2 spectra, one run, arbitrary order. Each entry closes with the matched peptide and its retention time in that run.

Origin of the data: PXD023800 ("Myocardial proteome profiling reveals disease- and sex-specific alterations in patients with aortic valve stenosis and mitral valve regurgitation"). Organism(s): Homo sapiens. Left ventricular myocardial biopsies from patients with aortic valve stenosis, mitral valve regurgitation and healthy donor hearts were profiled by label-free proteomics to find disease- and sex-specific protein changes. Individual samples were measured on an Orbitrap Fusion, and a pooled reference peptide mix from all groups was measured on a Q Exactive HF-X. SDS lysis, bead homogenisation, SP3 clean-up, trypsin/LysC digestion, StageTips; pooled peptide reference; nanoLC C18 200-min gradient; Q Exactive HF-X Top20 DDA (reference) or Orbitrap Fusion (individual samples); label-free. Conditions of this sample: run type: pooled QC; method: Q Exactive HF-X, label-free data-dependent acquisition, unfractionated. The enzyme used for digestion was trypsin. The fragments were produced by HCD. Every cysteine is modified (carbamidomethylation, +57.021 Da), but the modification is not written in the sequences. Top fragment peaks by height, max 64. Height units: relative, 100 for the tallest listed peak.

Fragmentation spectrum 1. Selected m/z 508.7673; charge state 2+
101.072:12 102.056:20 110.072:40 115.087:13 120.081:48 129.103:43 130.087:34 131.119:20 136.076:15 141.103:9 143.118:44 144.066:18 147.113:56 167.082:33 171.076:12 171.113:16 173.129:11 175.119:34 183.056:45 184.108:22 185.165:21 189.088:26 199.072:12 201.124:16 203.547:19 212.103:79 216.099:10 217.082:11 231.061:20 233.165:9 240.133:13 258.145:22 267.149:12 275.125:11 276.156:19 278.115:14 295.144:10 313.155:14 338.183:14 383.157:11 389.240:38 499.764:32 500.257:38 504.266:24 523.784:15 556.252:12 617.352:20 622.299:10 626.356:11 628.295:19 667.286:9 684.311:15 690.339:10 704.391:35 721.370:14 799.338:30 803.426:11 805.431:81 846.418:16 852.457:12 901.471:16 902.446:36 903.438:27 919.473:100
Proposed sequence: PNTSLDLEK [99%]
Marked peaks: 919.47 -> y8+ | 805.43 -> y7+ | 212.10 -> b2+ | 147.11 -> y1+ | 129.10 -> y1-H2O+ | 500.26 -> precursor-NH3++ | 389.24 -> y3+ | 902.45 -> y8-NH3+ | 704.39 -> y6+ | 130.09 -> y1-NH3+ | 499.76 -> precursor-H2O++ | 189.09 -> TS internal | 504.27 -> y4+ | 258.15 -> y2-H2O+ | 184.11 -> a2+ | 617.35 -> y5+ | 102.06 -> E immonium | 628.30 -> b6+ | 276.16 -> y2+ | 201.12 -> SL internal | 901.47 -> y8-H2O+ | 313.16 -> b3+ | 171.08 -> TS-H2O internal | 173.13 -> SL-CO internal | 383.16 -> b4-NH3+ | 216.10 -> NT internal | 295.14 -> b3-H2O+
Recorded at 53.4 min

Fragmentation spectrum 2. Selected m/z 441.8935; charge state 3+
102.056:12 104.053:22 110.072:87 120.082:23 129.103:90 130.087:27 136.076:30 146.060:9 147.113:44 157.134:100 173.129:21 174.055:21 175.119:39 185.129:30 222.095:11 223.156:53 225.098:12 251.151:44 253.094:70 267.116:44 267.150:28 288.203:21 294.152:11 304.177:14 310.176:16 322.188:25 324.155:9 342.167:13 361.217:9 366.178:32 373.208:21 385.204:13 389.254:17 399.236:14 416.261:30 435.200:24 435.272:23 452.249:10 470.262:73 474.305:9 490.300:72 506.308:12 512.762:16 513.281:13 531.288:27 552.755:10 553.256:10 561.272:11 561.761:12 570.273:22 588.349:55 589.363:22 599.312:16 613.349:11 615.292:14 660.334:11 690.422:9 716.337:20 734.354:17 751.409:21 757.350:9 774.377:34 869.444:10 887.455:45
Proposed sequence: AIDHLNEDQLR [99%]
Marked peaks: 157.13 -> a2+ | 110.07 -> H immonium | 887.46 -> y7+ | 175.12 -> y1+ | 774.38 -> y6+ | 366.18 -> IDH internal | 416.26 -> y3+ | 185.13 -> b2+ | 531.29 -> y4+ | 570.27 -> y9++ | 288.20 -> y2+ | 512.76 -> y8++ | 399.24 -> y3-NH3+ | 513.28 -> y4-H2O+ | 561.76 -> y9-NH3++ | 102.06 -> E immonium | 660.33 -> y5+ | 561.27 -> y9-H2O++ | 869.44 -> y7-H2O+ | 324.16 -> b6-NH3++ | 757.35 -> y6-NH3+
Recorded at 62.6 min